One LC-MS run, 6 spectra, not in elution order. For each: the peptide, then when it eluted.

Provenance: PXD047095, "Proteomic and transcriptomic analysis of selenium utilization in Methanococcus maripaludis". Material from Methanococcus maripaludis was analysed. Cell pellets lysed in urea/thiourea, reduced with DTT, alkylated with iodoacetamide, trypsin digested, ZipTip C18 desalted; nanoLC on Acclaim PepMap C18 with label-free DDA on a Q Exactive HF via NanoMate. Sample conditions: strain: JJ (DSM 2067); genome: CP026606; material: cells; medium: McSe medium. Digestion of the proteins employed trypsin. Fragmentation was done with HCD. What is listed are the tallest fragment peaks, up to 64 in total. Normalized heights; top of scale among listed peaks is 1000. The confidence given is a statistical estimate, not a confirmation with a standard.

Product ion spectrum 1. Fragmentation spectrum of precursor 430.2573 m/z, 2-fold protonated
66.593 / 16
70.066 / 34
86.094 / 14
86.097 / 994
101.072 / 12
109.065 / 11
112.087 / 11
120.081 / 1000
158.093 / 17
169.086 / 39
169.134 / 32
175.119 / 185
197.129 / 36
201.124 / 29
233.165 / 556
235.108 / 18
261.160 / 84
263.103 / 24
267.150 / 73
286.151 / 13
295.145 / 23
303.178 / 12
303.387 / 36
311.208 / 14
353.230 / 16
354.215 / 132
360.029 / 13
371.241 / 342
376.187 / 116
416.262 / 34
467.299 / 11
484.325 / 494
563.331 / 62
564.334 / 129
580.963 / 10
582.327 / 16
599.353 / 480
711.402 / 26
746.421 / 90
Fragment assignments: y1 175.119, y3 371.241, y4 484.325, y5 599.353, y6 746.421, b2 261.160, b3 376.187, y1-NH3 158.093, y3-H2O 353.230, y3-NH3 354.215, y4-NH3 467.299, y5-NH3 582.327, a2 233.165, int PV-CO 169.134, int PV 197.129, int FD-CO 235.108, int FD 263.103, P immonium 70.066, L/I immonium 86.097, R-NH3 immonium 112.087, F immonium 120.081
Likeliest peptide: LFDIPVR
P(correct): 99%
Recorded at 65.1 min

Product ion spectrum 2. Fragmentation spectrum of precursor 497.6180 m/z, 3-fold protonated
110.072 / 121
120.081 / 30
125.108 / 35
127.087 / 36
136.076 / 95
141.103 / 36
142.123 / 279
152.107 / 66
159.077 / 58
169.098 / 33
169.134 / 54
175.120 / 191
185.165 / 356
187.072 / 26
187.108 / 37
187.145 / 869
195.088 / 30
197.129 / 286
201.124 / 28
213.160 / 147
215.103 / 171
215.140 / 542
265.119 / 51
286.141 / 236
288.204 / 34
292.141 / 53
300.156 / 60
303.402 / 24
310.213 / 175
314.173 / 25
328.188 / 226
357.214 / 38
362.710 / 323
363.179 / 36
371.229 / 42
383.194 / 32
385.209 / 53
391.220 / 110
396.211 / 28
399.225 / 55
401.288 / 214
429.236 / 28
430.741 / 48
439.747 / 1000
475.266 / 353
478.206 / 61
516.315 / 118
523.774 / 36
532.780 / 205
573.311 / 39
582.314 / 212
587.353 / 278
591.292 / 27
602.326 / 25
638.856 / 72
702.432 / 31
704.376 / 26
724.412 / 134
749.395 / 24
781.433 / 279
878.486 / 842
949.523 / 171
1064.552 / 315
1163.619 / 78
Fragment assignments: y1 175.120, y2 288.204, y3 401.288, y4 516.315, y5 587.353, y6 724.412, y6++ 362.710, y7 781.433, y7++ 391.220, y8 878.486, y8++ 439.747, y9 949.523, y9++ 475.266, y10 1064.552, y10++ 532.780, y11 1163.619, y11++ 582.314, y12++ 638.856, b2 215.140, b12++ 602.326, y8-H2O++ 430.741, y10-H2O++ 523.774, y11-H2O++ 573.311, b2-H2O 197.129, b3-H2O 310.213, a2 187.145, int AP-CO 141.103, int DA-CO 159.077, int AP 169.098, int LV-CO 185.165, int DA 187.072, int VD-CO 187.108, int GH 195.088, int LV 213.160, int VD 215.103, int VDA 286.141, int PGH 292.141, int ADL 300.156, int LVD 328.188, int APGH 363.179, int VDAP 383.194, int LVDA 399.225, int TLVD 429.236, int PGHAD 478.206, int PGHADL 591.292, H immonium 110.072
Likeliest peptide: ITLVDAPGHADLIR
P(correct): 99%
Recorded at 61.0 min

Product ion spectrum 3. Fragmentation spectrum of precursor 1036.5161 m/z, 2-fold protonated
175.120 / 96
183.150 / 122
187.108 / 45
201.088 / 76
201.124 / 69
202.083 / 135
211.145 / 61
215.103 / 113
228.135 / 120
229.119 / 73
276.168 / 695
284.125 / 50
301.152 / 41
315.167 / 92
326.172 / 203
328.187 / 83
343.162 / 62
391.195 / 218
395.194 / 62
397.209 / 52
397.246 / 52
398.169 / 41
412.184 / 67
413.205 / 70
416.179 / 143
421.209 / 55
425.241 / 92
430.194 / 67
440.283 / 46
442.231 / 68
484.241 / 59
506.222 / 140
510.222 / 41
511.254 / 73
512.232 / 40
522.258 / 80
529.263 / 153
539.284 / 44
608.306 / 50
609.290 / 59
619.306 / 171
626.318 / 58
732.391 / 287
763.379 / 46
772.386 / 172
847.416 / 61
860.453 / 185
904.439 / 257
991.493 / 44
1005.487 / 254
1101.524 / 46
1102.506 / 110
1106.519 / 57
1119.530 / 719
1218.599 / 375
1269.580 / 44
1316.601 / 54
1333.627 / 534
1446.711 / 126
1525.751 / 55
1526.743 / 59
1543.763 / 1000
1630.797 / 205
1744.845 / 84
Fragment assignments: y1 175.120, y2 276.168, y3 391.195, y4 506.222, y5 619.306, y6 732.391, y7 847.416, y8 904.439, y9 1005.487, y10 1119.530, y11 1218.599, y12 1333.627, y13 1446.711, y14 1543.763, y14++ 772.386, y15 1630.797, y16 1744.845, b2 215.103, b3 328.187, b4 442.231, b5 529.263, b6 626.318, y10-H2O 1101.524, y10-NH3 1102.506, y12-NH3 1316.601, y14-H2O 1525.751, y14-NH3 1526.743, y14-H2O++ 763.379, b5-H2O 511.254, b5-NH3 512.232, b6-H2O 608.306, b6-NH3 609.290, a2 187.108, int PI-CO 183.150, int DI-CO 201.124, int NS 202.083, int PI 211.145, int IN 228.135, int DI 229.119, int INS 315.167, int PID 326.172, int DIN 343.162, int SPID 413.205, int PIDV 425.241, int DINS 430.194, int PIDVN 539.284
Likeliest peptide: VDINSPIDVNTGDILDDTR
P(correct): 99%
Recorded at 82.4 min

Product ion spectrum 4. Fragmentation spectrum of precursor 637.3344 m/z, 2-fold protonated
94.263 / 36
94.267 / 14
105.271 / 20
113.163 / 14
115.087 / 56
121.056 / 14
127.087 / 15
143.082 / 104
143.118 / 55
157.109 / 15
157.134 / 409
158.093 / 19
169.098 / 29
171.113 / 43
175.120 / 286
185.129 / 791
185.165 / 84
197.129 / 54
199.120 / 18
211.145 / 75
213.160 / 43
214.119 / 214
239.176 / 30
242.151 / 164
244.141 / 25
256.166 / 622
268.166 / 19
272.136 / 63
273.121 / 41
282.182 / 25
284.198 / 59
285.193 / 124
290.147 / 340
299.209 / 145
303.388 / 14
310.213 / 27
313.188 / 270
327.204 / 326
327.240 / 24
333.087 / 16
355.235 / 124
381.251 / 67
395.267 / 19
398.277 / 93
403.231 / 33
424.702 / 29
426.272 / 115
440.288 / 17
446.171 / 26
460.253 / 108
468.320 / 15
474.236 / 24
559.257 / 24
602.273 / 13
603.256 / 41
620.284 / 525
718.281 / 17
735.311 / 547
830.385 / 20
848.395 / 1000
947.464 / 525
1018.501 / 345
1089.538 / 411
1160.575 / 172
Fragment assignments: y1 175.120, y2 290.147, y3 403.231, y4 460.253, y5 620.284, y6 735.311, y7 848.395, y7++ 424.702, y8 947.464, y8++ 474.236, y9 1018.501, y10 1089.538, y11 1160.575, b2 185.129, b3 256.166, b4 327.204, b5 426.272, y1-H2O 157.109, y1-NH3 158.093, y2-H2O 272.136, y2-NH3 273.121, y5-H2O 602.273, y5-NH3 603.256, y6-NH3 718.281, y7-H2O 830.385, a2 157.134, a4 299.209, a5 398.277, int AA-CO 115.087, int AA 143.082, int AV-CO 143.118, int AV 171.113, int VL-CO 185.165, int VL 213.160, int AAA 214.119, int AAV 242.151, int AVL 284.198, int AAAV 313.188, int DC[+57.0215]G 333.087, int AAVL 355.235, int LDC[+57.0215]G 446.171
Likeliest peptide: IAAAVLDC[+57.0215]GIDR
P(correct): 99%
Recorded at 53.1 min

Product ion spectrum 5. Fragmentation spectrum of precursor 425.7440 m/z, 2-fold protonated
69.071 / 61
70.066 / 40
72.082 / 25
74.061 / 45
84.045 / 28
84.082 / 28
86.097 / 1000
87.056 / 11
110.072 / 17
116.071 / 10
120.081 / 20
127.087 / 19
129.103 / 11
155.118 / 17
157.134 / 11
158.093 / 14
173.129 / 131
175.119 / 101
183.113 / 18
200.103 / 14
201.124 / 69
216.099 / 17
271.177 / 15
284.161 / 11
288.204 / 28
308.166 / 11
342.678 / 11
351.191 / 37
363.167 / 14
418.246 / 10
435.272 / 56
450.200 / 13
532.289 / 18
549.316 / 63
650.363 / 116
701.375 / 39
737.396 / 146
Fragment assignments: y1 175.119, y2 288.204, y3 435.272, y4 549.316, y5 650.363, y6 737.396, b2 201.124, y1-NH3 158.093, y2-NH3 271.177, y3-NH3 418.246, y4-NH3 532.289, b2-H2O 183.113, b3-H2O 284.161, a2 173.129, int TN 216.099, int TNF 363.167, int STNF 450.200, T immonium 74.061, L/I immonium 86.097, N immonium 87.056, F immonium 120.081
Likeliest peptide: ISTNFIR
P(correct): 99%
Recorded at 43.7 min

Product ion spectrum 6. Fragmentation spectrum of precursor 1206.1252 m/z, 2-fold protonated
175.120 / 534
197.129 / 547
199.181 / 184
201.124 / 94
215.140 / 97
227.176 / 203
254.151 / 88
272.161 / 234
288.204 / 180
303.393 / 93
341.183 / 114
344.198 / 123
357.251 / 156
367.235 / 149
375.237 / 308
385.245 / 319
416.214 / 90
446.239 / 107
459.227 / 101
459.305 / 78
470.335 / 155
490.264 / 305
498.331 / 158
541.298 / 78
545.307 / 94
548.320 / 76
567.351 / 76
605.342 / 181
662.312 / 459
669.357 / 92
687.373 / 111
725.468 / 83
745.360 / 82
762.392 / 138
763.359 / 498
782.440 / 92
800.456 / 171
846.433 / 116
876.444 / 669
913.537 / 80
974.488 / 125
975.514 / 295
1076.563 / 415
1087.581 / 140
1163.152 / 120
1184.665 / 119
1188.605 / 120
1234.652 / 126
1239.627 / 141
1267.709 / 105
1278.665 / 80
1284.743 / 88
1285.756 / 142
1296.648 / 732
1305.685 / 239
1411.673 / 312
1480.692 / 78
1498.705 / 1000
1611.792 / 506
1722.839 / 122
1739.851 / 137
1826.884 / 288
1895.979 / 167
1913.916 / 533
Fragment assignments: y1 175.120, y2 288.204, y3 375.237, y4 490.264, y6 662.312, y7 763.359, y8 876.444, y9 975.514, y10 1076.563, y11 1239.627, y12 1296.648, y13 1411.673, y14 1498.705, y15 1611.792, y16 1739.851, y17 1826.884, y18 1913.916, b2 227.176, b4 385.245, b5 498.331, b8 800.456, b9 913.537, y14-H2O 1480.692, y16-NH3 1722.839, b4-H2O 367.235, b6-H2O 567.351, b8-H2O 782.440, a2 199.181, a4 357.251, a5 470.335, int LT-H2O 197.129, int IS 201.124, int LT 215.140, int LTG-H2O 254.151, int LTG 272.161, int ISSQ 416.214
Likeliest peptide: ILTGISSQISDGYTVLTGDDSIR
P(correct): 99%
Recorded at 91.4 min